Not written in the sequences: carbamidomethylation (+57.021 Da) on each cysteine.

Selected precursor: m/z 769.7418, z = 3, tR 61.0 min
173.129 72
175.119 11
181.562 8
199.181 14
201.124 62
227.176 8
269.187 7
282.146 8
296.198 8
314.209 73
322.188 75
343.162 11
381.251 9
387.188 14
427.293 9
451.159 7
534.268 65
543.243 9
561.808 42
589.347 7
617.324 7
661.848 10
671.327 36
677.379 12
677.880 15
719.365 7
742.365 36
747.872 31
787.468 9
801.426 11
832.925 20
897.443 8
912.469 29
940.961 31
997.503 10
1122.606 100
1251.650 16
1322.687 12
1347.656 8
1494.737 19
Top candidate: SILLSEK[Acetyl]GDAEPIK[Acetyl]AHPDFR
Chance of being right: 90%
Chemical formula: C103H163N27O33; Intensity explained: 90%; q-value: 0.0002; Source protein: Midasin (MDN1, Q12019); Species: Saccharomyces cerevisiae; Neutral mass: 2306.204 Da
Peak assignments: 173.129 a2+; 175.119 y1+; 199.181 internal IL-CO; 201.124 b2+; 227.176 internal IL; 296.198 b3-H2O+; 314.209 b3+; 322.188 y2+; 343.162 internal K[Acetyl]GD; 381.251 internal PIK[Acetyl]; 387.188 internal SEK[Acetyl]; 427.293 b4+; 534.268 y4+; 561.808 y9++; 589.347 internal PIK[Acetyl]AH; 617.324 y10-H2O++; 661.848 y11++; 671.327 y5+; 719.365 y12++; 742.365 y6+; 747.872 y13++; 832.925 y14++; 897.443 y15++; 912.469 y7+; 940.961 y16++; 997.503 y17++; 1122.606 y9+; 1251.650 y10+; 1322.687 y11+; 1494.737 y13+

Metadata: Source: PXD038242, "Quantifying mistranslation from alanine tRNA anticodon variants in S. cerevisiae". The biological source of the sample is Saccharomyces cerevisiae. Proteins were digested with trypsin. The peptide ions were fragmented by HCD; the mass spectrometer was Orbitrap Eclipse.